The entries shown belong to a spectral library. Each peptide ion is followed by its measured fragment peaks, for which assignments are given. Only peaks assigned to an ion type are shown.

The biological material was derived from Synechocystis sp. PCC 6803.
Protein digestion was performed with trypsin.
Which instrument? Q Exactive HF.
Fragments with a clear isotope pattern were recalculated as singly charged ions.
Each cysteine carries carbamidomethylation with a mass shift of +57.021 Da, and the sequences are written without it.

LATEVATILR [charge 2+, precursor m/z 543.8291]
145.097 2 int AT-CO
155.081 3 int AT-H2O
157.133 44 a2
173.092 6 int AT
175.119 14 y1
185.128 47 b2
203.102 20 int TE-CO
213.087 13 int TE-H2O
231.097 37 int TE
268.165 10 b3-H2O
271.176 4 y2-NH3
284.124 5 int ATE-H2O
286.176 9 b3
288.203 8 y2
302.134 3 int ATE
312.155 3 int TEV-H2O
330.166 9 int TEV
397.208 11 b4-H2O
401.202 5 int ATEV
401.286 9 y3
415.217 5 b4
442.764 4 y8-H2O++
496.276 4 b5-H2O
502.334 30 y4
555.361 2 y5-H2O
573.371 100 y5
672.440 96 y6
783.472 4 y7-H2O
801.482 41 y7
884.518 3 y8-H2O
902.530 76 y8
955.556 13 y9-H2O
973.567 23 y9
Probability correct: 0.99

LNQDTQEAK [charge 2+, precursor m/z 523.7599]
101.071 74 Q immonium
129.102 28 y1-H2O
130.086 16 y1-NH3
147.113 46 y1
200.139 31 a2
211.107 57 b2-NH3
218.150 58 y2
228.134 91 b2
230.113 11 int TQ
243.108 15 int NQ
258.108 10 int QE
329.182 23 y3-H2O
339.166 10 b3-NH3
345.140 7 int QDT
347.192 29 y3
356.192 9 b3
359.156 6 int TQE
457.239 6 y4-H2O
458.224 11 y4-NH3
474.183 7 int DTQE
475.250 17 y4
555.239 6 b5-NH3
576.298 84 y5
673.314 8 y6-H2O
691.325 100 y6
801.373 25 y7-H2O
802.355 56 y7-NH3
819.383 100 y7
829.368 6 b7
916.397 35 y8-NH3
933.427 97 y8
Probability correct: 0.99

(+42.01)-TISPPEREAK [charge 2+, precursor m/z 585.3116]
129.102 13 y1-H2O
130.086 3 y1-NH3
144.065 1 b1
147.113 6 y1
157.097 5 int SP-CO
185.092 3 int SP
201.123 6 y2-NH3
218.150 7 y2
239.139 41 b2-H2O
257.149 14 b2
316.186 2 a3
326.171 6 b3-H2O
404.719 1 y7-H2O++
503.293 3 y4
632.337 1 y5
729.388 24 y6
808.432 2 y7-H2O
809.415 3 y7-NH3
826.441 100 y7
913.473 43 y8
952.472 5 b8
1023.508 3 b9
1026.556 3 y9
1169.614 11 parent
Probability correct: 0.99

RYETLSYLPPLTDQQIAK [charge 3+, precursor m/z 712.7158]
101.071 5 Q immonium
129.102 5 y1-H2O
130.086 4 y1-NH3
136.076 41 Y immonium
147.113 6 y1
183.149 3 int LP-CO
211.144 2 int LP
218.150 4 y2
223.107 2 int SY-CO
249.159 10 int YL-CO
251.103 5 int SY
277.154 4 int YL
308.196 2 int LPP
331.234 1 y3
366.686 1 b6-H2O++
498.279 1 y9-H2O++
524.271 3 int PPLTD
587.350 3 y5
663.346 2 b5
683.333 1 int PLTDQQ
702.376 2 y6
732.367 20 b6-H2O
750.378 16 b6
803.425 7 y7
885.445 15 a7
913.441 53 b7
916.508 4 y8
998.529 37 a8
1013.562 36 y9
1026.525 47 b8
1092.607 2 y10-H2O
1110.614 100 y10
Probability correct: 0.99

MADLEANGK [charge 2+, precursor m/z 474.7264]
104.053 98 M immonium
129.102 26 y1-H2O
130.086 8 y1-NH3
147.113 8 y1
175.090 100 a2
186.123 3 y2-H2O
187.071 2 int AD
201.123 12 int DL-CO
203.084 34 b2
204.134 10 y2
229.118 7 int DL
243.134 3 int LE
300.155 2 int ADL
301.150 9 y3-NH3
314.171 2 int LEA
318.111 23 b3
318.177 21 y3
358.160 6 int DLE
372.187 8 y4-NH3
389.213 25 y4
429.197 5 int ADLE
500.246 5 y5-H2O
501.229 2 y5-NH3
518.256 28 y5
613.329 1 y6-H2O
631.340 33 y6
728.356 2 y7-H2O
729.339 7 y7-NH3
746.367 76 y7
799.392 4 y8-H2O
800.378 3 y8-NH3
817.404 65 y8
Probability correct: 0.99